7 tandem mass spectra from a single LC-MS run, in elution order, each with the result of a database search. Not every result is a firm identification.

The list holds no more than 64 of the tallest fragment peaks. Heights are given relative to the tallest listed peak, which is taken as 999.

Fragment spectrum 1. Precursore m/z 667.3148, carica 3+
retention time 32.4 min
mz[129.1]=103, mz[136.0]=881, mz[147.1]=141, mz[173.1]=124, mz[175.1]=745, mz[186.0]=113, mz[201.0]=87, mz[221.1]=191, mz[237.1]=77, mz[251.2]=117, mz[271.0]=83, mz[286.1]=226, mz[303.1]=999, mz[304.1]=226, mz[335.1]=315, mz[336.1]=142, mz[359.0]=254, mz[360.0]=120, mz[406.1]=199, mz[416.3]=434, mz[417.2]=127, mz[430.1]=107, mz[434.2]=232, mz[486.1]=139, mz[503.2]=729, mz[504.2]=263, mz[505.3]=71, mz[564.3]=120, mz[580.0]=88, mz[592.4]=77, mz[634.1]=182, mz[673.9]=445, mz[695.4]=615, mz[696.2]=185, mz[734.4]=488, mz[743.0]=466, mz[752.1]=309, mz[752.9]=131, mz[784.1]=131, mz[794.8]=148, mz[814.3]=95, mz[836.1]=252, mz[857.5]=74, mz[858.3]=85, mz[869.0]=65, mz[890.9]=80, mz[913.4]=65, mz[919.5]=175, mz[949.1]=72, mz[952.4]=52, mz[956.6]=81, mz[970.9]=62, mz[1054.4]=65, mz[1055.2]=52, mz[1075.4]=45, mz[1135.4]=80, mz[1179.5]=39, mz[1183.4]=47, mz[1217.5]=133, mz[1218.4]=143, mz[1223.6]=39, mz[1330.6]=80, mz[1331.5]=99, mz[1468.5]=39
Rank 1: YGNVVHLYERDC(triox)SIQR (confidence 0.90)
Chemical formula: C84H130N26O29S
Bond coverage: 13 of 15
Organism: Xenopus laevis
Order not shown by the fragments: Y1-G2, R10-D11
Peak identities:
mz[129.1]=103 <?>, mz[136.0]=881 <immonium Y>, mz[147.1]=141 <?>, mz[173.1]=124 <?>, mz[175.1]=745 <y1>, mz[186.0]=113 <?>, mz[201.0]=87 <?>, mz[221.1]=191 <b2>, mz[237.1]=77 <?>, mz[251.2]=117 <?>, mz[271.0]=83 <?>, mz[286.1]=226 <y2-NH3>, mz[303.1]=999 <y2>, mz[304.1]=226 <?>, mz[335.1]=315 <b3>, mz[336.1]=142 <?>, mz[359.0]=254 <?>, mz[360.0]=120 <?>, mz[406.1]=199 <?>, mz[416.3]=434 <y3>, mz[417.2]=127 <?>, mz[430.1]=107 <?>, mz[434.2]=232 <b4>, mz[486.1]=139 <?>, mz[503.2]=729 <y4>, mz[504.2]=263 <y4 13C>, mz[505.3]=71 <?>, mz[564.3]=120 <?>, mz[580.0]=88 <?>, mz[592.4]=77 <?>, mz[634.1]=182 <?>, mz[673.9]=445 <b11^2>, mz[695.4]=615 <?>, mz[696.2]=185 <?>, mz[734.4]=488 <y11^2>, mz[743.0]=466 <?>, mz[752.1]=309 <?>, mz[752.9]=131 <?>, mz[784.1]=131 <y12^2 or b13-H2O^2>, mz[794.8]=148 <?>, mz[814.3]=95 <?>, mz[836.1]=252 <?>, mz[857.5]=74 <?>, mz[858.3]=85 <?>, mz[869.0]=65 <?>, mz[890.9]=80 <y14^2>, mz[913.4]=65 <b15^2>, mz[919.5]=175 <?>, mz[949.1]=72 <?>, mz[952.4]=52 <?>, mz[956.6]=81 <?>, mz[970.9]=62 <?>, mz[1054.4]=65 <y8>, mz[1055.2]=52 <?>, mz[1075.4]=45 <b9>, mz[1135.4]=80 <?>, mz[1179.5]=39 <?>, mz[1183.4]=47 <?>, mz[1217.5]=133 <y9>, mz[1218.4]=143 <?>, mz[1223.6]=39 <?>, mz[1330.6]=80 <y10>, mz[1331.5]=99 <?>, mz[1468.5]=39 <?>

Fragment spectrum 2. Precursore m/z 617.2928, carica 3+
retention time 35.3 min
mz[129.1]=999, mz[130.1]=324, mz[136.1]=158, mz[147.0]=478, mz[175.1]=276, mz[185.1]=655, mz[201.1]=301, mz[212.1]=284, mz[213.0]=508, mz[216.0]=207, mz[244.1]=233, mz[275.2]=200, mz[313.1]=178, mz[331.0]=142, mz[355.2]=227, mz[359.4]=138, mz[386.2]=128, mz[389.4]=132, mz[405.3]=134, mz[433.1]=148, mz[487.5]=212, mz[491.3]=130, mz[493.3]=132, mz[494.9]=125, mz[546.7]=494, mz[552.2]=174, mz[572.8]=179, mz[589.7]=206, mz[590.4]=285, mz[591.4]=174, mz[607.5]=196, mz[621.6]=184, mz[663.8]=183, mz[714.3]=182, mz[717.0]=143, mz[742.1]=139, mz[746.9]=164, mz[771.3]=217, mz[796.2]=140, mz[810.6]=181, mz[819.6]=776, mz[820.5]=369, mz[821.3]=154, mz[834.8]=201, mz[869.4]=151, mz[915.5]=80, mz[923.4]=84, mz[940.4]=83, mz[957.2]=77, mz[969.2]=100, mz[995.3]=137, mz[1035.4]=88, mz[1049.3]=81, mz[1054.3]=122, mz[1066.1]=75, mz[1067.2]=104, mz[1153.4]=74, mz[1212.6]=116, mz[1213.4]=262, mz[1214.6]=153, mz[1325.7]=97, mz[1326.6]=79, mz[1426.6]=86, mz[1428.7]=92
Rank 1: YFLPFELAC(triox)QSKCPR (confidence 0.30)
Peak identities:
mz[129.1]=999 <?>, mz[130.1]=324 <?>, mz[136.1]=158 <immonium Y>, mz[147.0]=478 <?>, mz[175.1]=276 <y1>, mz[185.1]=655 <?>, mz[201.1]=301 <?>, mz[212.1]=284 <?>, mz[213.0]=508 <?>, mz[216.0]=207 <?>, mz[244.1]=233 <?>, mz[275.2]=200 <?>, mz[313.1]=178 <?>, mz[331.0]=142 <?>, mz[355.2]=227 <?>, mz[359.4]=138 <?>, mz[386.2]=128 <?>, mz[389.4]=132 <?>, mz[405.3]=134 <?>, mz[433.1]=148 <?>, mz[487.5]=212 <?>, mz[491.3]=130 <b8^2>, mz[493.3]=132 <a4>, mz[494.9]=125 <?>, mz[546.7]=494 <?>, mz[552.2]=174 <?>, mz[572.8]=179 <?>, mz[589.7]=206 <?>, mz[590.4]=285 <y5>, mz[591.4]=174 <?>, mz[607.5]=196 <?>, mz[621.6]=184 <?>, mz[663.8]=183 <?>, mz[714.3]=182 <y12^2>, mz[717.0]=143 <?>, mz[742.1]=139 <?>, mz[746.9]=164 <?>, mz[771.3]=217 <?>, mz[796.2]=140 <?>, mz[810.6]=181 <?>, mz[819.6]=776 <?>, mz[820.5]=369 <?>, mz[821.3]=154 <?>, mz[834.8]=201 <?>, mz[869.4]=151 <y7>, mz[915.5]=80 <?>, mz[923.4]=84 <y8-NH3>, mz[940.4]=83 <y8>, mz[957.2]=77 <?>, mz[969.2]=100 <?>, mz[995.3]=137 <?>, mz[1035.4]=88 <?>, mz[1049.3]=81 <?>, mz[1054.3]=122 <?>, mz[1066.1]=75 <?>, mz[1067.2]=104 <?>, mz[1153.4]=74 <?>, mz[1212.6]=116 <?>, mz[1213.4]=262 <?>, mz[1214.6]=153 <?>, mz[1325.7]=97 <?>, mz[1326.6]=79 <?>, mz[1426.6]=86 <y12>, mz[1428.7]=92 <?>

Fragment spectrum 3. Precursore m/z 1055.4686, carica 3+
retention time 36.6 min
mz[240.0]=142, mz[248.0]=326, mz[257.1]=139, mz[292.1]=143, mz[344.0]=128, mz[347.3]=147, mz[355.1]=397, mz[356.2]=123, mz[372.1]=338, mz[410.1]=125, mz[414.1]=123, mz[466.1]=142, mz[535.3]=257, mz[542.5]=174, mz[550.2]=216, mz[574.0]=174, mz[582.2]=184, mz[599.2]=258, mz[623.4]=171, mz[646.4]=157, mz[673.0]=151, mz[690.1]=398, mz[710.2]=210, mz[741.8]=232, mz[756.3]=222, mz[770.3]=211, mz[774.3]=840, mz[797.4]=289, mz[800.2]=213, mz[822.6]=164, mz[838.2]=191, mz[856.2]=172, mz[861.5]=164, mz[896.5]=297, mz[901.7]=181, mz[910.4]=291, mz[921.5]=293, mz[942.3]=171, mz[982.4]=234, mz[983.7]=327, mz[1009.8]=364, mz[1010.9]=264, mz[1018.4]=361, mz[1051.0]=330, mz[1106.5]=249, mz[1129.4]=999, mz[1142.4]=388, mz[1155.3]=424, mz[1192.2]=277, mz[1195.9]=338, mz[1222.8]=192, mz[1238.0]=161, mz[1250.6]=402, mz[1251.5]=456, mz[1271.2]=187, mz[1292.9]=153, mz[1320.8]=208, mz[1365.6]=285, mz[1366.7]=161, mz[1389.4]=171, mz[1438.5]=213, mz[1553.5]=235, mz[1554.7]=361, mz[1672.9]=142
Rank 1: KDNEDTAPEEPEQQSTN(deam)GSSVTEVDEVTK (confidence 0.80)
Peak identities:
mz[240.0]=142 <?>, mz[248.0]=326 <y2>, mz[257.1]=139 <?>, mz[292.1]=143 <?>, mz[344.0]=128 <?>, mz[347.3]=147 <y3>, mz[355.1]=397 <?>, mz[356.2]=123 <?>, mz[372.1]=338 <?>, mz[410.1]=125 <y7^2>, mz[414.1]=123 <?>, mz[466.1]=142 <?>, mz[535.3]=257 <?>, mz[542.5]=174 <?>, mz[550.2]=216 <?>, mz[574.0]=174 <?>, mz[582.2]=184 <?>, mz[599.2]=258 <?>, mz[623.4]=171 <?>, mz[646.4]=157 <?>, mz[673.0]=151 <?>, mz[690.1]=398 <?>, mz[710.2]=210 <?>, mz[741.8]=232 <?>, mz[756.3]=222 <b7-H2O>, mz[770.3]=211 <?>, mz[774.3]=840 <b7>, mz[797.4]=289 <b14-H2O^2>, mz[800.2]=213 <?>, mz[822.6]=164 <?>, mz[838.2]=191 <?>, mz[856.2]=172 <?>, mz[861.5]=164 <?>, mz[896.5]=297 <y17-H2O^2>, mz[901.7]=181 <?>, mz[910.4]=291 <?>, mz[921.5]=293 <?>, mz[942.3]=171 <?>, mz[982.4]=234 <b9-H2O>, mz[983.7]=327 <?>, mz[1009.8]=364 <?>, mz[1010.9]=264 <?>, mz[1018.4]=361 <y19^2>, mz[1051.0]=330 <?>, mz[1106.5]=249 <y10>, mz[1129.4]=999 <b10>, mz[1142.4]=388 <?>, mz[1155.3]=424 <?>, mz[1192.2]=277 <?>, mz[1195.9]=338 <y22^2>, mz[1222.8]=192 <?>, mz[1238.0]=161 <b23^2>, mz[1250.6]=402 <y12>, mz[1251.5]=456 <?>, mz[1271.2]=187 <?>, mz[1292.9]=153 <?>, mz[1320.8]=208 <?>, mz[1365.6]=285 <y13>, mz[1366.7]=161 <y13 13C>, mz[1389.4]=171 <?>, mz[1438.5]=213 <?>, mz[1553.5]=235 <y15>, mz[1554.7]=361 <?>, mz[1672.9]=142 <?>

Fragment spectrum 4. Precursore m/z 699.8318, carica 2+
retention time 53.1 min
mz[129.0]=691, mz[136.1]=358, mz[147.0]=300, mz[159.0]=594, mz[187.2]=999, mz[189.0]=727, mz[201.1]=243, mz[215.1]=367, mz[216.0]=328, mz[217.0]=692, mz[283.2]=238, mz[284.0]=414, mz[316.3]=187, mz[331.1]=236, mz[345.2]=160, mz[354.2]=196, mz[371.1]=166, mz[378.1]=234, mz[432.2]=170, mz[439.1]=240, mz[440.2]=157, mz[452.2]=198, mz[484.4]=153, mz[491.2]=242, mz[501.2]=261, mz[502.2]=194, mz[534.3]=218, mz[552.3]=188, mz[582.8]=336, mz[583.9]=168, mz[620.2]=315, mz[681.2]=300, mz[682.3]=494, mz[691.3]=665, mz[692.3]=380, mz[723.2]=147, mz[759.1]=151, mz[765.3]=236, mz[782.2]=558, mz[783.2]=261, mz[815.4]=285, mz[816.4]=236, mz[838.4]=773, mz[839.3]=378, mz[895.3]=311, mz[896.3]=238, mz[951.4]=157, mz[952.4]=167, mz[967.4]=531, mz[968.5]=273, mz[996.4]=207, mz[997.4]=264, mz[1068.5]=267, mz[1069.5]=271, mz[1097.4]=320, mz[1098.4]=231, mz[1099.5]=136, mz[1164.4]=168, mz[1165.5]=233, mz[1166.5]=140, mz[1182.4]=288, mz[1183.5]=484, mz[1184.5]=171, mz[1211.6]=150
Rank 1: SENTEFAELCKK (confidence 0.99)
Chemical formula: C59H95N15O22S
Bond coverage: 9 of 11
Order not shown by the fragments: S1-E2, C10-K11
Peak identities:
mz[129.0]=691 <y1-H2O>, mz[136.1]=358 <?>, mz[147.0]=300 <y1>, mz[159.0]=594 <?>, mz[187.2]=999 <?>, mz[189.0]=727 <a2>, mz[201.1]=243 <?>, mz[215.1]=367 <?>, mz[216.0]=328 <?>, mz[217.0]=692 <b2>, mz[283.2]=238 <?>, mz[284.0]=414 <?>, mz[316.3]=187 <?>, mz[331.1]=236 <b3>, mz[345.2]=160 <?>, mz[354.2]=196 <?>, mz[371.1]=166 <?>, mz[378.1]=234 <y3>, mz[432.2]=170 <b4>, mz[439.1]=240 <?>, mz[440.2]=157 <?>, mz[452.2]=198 <?>, mz[484.4]=153 <y8^2>, mz[491.2]=242 <y4>, mz[501.2]=261 <?>, mz[502.2]=194 <?>, mz[534.3]=218 <?>, mz[552.3]=188 <?>, mz[582.8]=336 <?>, mz[583.9]=168 <?>, mz[620.2]=315 <y5>, mz[681.2]=300 <?>, mz[682.3]=494 <?>, mz[691.3]=665 <y6>, mz[692.3]=380 <y6 13C>, mz[723.2]=147 <?>, mz[759.1]=151 <?>, mz[765.3]=236 <?>, mz[782.2]=558 <?>, mz[783.2]=261 <?>, mz[815.4]=285 <?>, mz[816.4]=236 <?>, mz[838.4]=773 <y7>, mz[839.3]=378 <y7 13C>, mz[895.3]=311 <?>, mz[896.3]=238 <?>, mz[951.4]=157 <?>, mz[952.4]=167 <?>, mz[967.4]=531 <y8>, mz[968.5]=273 <y8 13C>, mz[996.4]=207 <?>, mz[997.4]=264 <?>, mz[1068.5]=267 <y9>, mz[1069.5]=271 <?>, mz[1097.4]=320 <?>, mz[1098.4]=231 <?>, mz[1099.5]=136 <?>, mz[1164.4]=168 <?>, mz[1165.5]=233 <y10-NH3>, mz[1166.5]=140 <y10-NH3 13C>, mz[1182.4]=288 <y10>, mz[1183.5]=484 <?>, mz[1184.5]=171 <?>, mz[1211.6]=150 <?>

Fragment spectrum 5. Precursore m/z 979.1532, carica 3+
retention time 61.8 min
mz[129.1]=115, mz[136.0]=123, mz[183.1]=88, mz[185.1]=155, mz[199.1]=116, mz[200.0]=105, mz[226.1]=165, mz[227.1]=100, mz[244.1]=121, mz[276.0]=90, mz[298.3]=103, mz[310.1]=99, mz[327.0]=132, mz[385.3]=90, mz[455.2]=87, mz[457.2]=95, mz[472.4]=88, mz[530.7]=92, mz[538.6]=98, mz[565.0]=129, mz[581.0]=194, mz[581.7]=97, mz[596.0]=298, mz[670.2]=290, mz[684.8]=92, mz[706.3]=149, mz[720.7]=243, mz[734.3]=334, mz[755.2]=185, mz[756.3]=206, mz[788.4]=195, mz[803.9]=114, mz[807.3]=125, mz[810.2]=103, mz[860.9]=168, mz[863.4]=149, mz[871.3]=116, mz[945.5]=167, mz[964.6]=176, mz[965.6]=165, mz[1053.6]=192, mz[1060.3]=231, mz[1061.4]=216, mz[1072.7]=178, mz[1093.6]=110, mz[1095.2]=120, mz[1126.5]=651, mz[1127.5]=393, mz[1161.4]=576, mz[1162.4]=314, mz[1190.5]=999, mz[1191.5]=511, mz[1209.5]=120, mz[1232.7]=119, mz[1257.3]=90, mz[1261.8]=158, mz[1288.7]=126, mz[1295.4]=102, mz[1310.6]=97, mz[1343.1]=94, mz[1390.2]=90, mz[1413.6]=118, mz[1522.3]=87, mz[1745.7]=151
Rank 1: RN(deam)SQTSLGSQTPSLSSLPETEPLTTM(ox)R (confidence 0.45) / RNSQ(deam)TSLGSQTPSLSSLPETEPLTTM(ox)R (confidence 0.35)
Organism: Xenopus laevis
Peak identities, assuming the first:
mz[129.1]=115 <a1>, mz[136.0]=123 <?>, mz[183.1]=88 <?>, mz[185.1]=155 <?>, mz[199.1]=116 <?>, mz[200.0]=105 <?>, mz[226.1]=165 <?>, mz[227.1]=100 <?>, mz[244.1]=121 <a2 or b4^2>, mz[276.0]=90 <?>, mz[298.3]=103 <?>, mz[310.1]=99 <?>, mz[327.0]=132 <?>, mz[385.3]=90 <?>, mz[455.2]=87 <?>, mz[457.2]=95 <?>, mz[472.4]=88 <?>, mz[530.7]=92 <b10^2>, mz[538.6]=98 <?>, mz[565.0]=129 <?>, mz[581.0]=194 <?>, mz[581.7]=97 <?>, mz[596.0]=298 <y10^2>, mz[670.2]=290 <?>, mz[684.8]=92 <?>, mz[706.3]=149 <?>, mz[720.7]=243 <?>, mz[734.3]=334 <y6>, mz[755.2]=185 <?>, mz[756.3]=206 <?>, mz[788.4]=195 <b7>, mz[803.9]=114 <?>, mz[807.3]=125 <?>, mz[810.2]=103 <?>, mz[860.9]=168 <?>, mz[863.4]=149 <y7>, mz[871.3]=116 <?>, mz[945.5]=167 <?>, mz[964.6]=176 <y8>, mz[965.6]=165 <?>, mz[1053.6]=192 <?>, mz[1060.3]=231 <b10>, mz[1061.4]=216 <?>, mz[1072.7]=178 <?>, mz[1093.6]=110 <y9>, mz[1095.2]=120 <?>, mz[1126.5]=651 <?>, mz[1127.5]=393 <?>, mz[1161.4]=576 <b11>, mz[1162.4]=314 <b11 13C>, mz[1190.5]=999 <y10>, mz[1191.5]=511 <y10 13C>, mz[1209.5]=120 <?>, mz[1232.7]=119 <?>, mz[1257.3]=90 <b24^2>, mz[1261.8]=158 <?>, mz[1288.7]=126 <?>, mz[1295.4]=102 <?>, mz[1310.6]=97 <?>, mz[1343.1]=94 <?>, mz[1390.2]=90 <y26^2>, mz[1413.6]=118 <?>, mz[1522.3]=87 <?>, mz[1745.7]=151 <b17>

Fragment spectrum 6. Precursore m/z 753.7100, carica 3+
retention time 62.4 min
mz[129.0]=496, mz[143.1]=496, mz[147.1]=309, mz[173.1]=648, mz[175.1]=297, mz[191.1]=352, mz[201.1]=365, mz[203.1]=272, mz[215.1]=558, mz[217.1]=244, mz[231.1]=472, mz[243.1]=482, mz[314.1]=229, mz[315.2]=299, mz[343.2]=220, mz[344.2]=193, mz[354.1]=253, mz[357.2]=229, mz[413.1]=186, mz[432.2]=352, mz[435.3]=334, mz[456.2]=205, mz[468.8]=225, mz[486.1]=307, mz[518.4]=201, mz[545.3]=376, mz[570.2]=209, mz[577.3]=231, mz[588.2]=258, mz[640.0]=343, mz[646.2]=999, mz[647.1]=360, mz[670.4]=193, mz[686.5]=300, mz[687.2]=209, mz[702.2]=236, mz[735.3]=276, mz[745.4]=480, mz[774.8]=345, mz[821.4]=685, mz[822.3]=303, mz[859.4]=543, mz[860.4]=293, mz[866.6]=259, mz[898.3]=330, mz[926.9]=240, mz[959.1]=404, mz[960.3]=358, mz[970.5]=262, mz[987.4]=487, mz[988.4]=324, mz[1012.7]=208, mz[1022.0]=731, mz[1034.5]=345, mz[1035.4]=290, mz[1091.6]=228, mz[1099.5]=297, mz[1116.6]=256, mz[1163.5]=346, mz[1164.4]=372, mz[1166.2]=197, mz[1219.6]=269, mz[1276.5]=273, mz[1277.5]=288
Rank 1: ELAVQNQDLMEQNVTLQER at M+1 (confidence 0.99)
Chemical formula: C93H156N28O35S
Bond coverage: 12 of 18
Order not shown by the fragments: E1-L2, Q5-D8, L9-M10, Q17-E18
Peak identities:
mz[129.0]=496 <?>, mz[143.1]=496 <?>, mz[147.1]=309 <?>, mz[173.1]=648 <?>, mz[175.1]=297 <y1>, mz[191.1]=352 <?>, mz[201.1]=365 <?>, mz[203.1]=272 <?>, mz[215.1]=558 <a2>, mz[217.1]=244 <y3^2>, mz[231.1]=472 <?>, mz[243.1]=482 <b2>, mz[314.1]=229 <b3>, mz[315.2]=299 <?>, mz[343.2]=220 <?>, mz[344.2]=193 <?>, mz[354.1]=253 <?>, mz[357.2]=229 <?>, mz[413.1]=186 <b4>, mz[432.2]=352 <y3>, mz[435.3]=334 <?>, mz[456.2]=205 <?>, mz[468.8]=225 <?>, mz[486.1]=307 <?>, mz[518.4]=201 <?>, mz[545.3]=376 <y4>, mz[570.2]=209 <?>, mz[577.3]=231 <?>, mz[588.2]=258 <?>, mz[640.0]=343 <?>, mz[646.2]=999 <y5>, mz[647.1]=360 <y5 13C>, mz[670.4]=193 <?>, mz[686.5]=300 <?>, mz[687.2]=209 <?>, mz[702.2]=236 <?>, mz[735.3]=276 <?>, mz[745.4]=480 <y6>, mz[774.8]=345 <?>, mz[821.4]=685 <?>, mz[822.3]=303 <?>, mz[859.4]=543 <y7>, mz[860.4]=293 <y7 13C>, mz[866.6]=259 <?>, mz[898.3]=330 <b8>, mz[926.9]=240 <?>, mz[959.1]=404 <?>, mz[960.3]=358 <?>, mz[970.5]=262 <y8-NH3>, mz[987.4]=487 <y8>, mz[988.4]=324 <y8 13C>, mz[1012.7]=208 <?>, mz[1022.0]=731 <?>, mz[1034.5]=345 <?>, mz[1035.4]=290 <?>, mz[1091.6]=228 <?>, mz[1099.5]=297 <y9-NH3>, mz[1116.6]=256 <y9>, mz[1163.5]=346 <?>, mz[1164.4]=372 <?>, mz[1166.2]=197 <?>, mz[1219.6]=269 <?>, mz[1276.5]=273 <?>, mz[1277.5]=288 <?>

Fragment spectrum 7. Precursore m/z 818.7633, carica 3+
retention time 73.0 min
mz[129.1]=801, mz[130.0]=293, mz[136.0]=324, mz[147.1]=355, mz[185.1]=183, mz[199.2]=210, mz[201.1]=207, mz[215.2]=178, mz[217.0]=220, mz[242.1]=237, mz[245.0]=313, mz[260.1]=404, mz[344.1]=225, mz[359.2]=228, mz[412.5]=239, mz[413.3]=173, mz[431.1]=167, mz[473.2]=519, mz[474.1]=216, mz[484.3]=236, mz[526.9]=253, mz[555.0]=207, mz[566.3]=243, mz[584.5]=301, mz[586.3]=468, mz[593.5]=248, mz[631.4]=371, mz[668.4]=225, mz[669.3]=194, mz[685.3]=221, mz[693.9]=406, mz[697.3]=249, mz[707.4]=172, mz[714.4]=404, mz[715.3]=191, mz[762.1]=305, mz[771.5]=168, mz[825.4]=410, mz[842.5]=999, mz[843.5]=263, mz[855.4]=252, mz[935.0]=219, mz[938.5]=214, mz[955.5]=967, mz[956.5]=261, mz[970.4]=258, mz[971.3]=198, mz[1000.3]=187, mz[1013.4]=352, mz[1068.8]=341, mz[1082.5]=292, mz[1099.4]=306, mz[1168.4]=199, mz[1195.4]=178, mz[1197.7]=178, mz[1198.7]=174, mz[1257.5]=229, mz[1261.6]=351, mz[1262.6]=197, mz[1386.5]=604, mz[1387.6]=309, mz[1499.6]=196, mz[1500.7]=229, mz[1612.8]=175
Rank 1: KPATVGN(deam)GEDESAELIQQINVLK (confidence 0.85)
Chemical formula: C105H176N28O39
Bond coverage: 13 of 22
Order not shown by the fragments: K1-E9, S12-A13
Peak identities:
mz[129.1]=801 <y1-H2O>, mz[130.0]=293 <?>, mz[136.0]=324 <?>, mz[147.1]=355 <y1>, mz[185.1]=183 <?>, mz[199.2]=210 <?>, mz[201.1]=207 <?>, mz[215.2]=178 <?>, mz[217.0]=220 <?>, mz[242.1]=237 <y2-H2O>, mz[245.0]=313 <?>, mz[260.1]=404 <y2>, mz[344.1]=225 <?>, mz[359.2]=228 <y3>, mz[412.5]=239 <?>, mz[413.3]=173 <?>, mz[431.1]=167 <?>, mz[473.2]=519 <y4>, mz[474.1]=216 <y4 13C>, mz[484.3]=236 <?>, mz[526.9]=253 <?>, mz[555.0]=207 <?>, mz[566.3]=243 <?>, mz[584.5]=301 <?>, mz[586.3]=468 <y5>, mz[593.5]=248 <?>, mz[631.4]=371 <?>, mz[668.4]=225 <?>, mz[669.3]=194 <?>, mz[685.3]=221 <?>, mz[693.9]=406 <b14^2>, mz[697.3]=249 <y6-NH3>, mz[707.4]=172 <?>, mz[714.4]=404 <y6>, mz[715.3]=191 <y6 13C>, mz[762.1]=305 <?>, mz[771.5]=168 <?>, mz[825.4]=410 <y7-NH3>, mz[842.5]=999 <y7>, mz[843.5]=263 <y7 13C>, mz[855.4]=252 <b9>, mz[935.0]=219 <b18^2>, mz[938.5]=214 <y8-NH3>, mz[955.5]=967 <y8>, mz[956.5]=261 <y8 13C>, mz[970.4]=258 <b10>, mz[971.3]=198 <b10 13C>, mz[1000.3]=187 <?>, mz[1013.4]=352 <?>, mz[1068.8]=341 <y9>, mz[1082.5]=292 <b11-NH3>, mz[1099.4]=306 <b11>, mz[1168.4]=199 <?>, mz[1195.4]=178 <?>, mz[1197.7]=178 <y10>, mz[1198.7]=174 <?>, mz[1257.5]=229 <b13>, mz[1261.6]=351 <?>, mz[1262.6]=197 <?>, mz[1386.5]=604 <b14>, mz[1387.6]=309 <b14 13C>, mz[1499.6]=196 <b15>, mz[1500.7]=229 <b15 13C>, mz[1612.8]=175 <b16>

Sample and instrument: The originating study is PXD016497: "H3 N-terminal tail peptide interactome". Organism of origin: Xenopus laevis. Recorded for this sample: material: egg extract; extract: biotinylated H3.3 N-terminal tail peptide pull-down, streptavidin beads. The digesting enzyme was trypsin. Acquisition: HCD on Orbitrap Fusion. The fragment scans are low resolution (about ±0.5 m/z).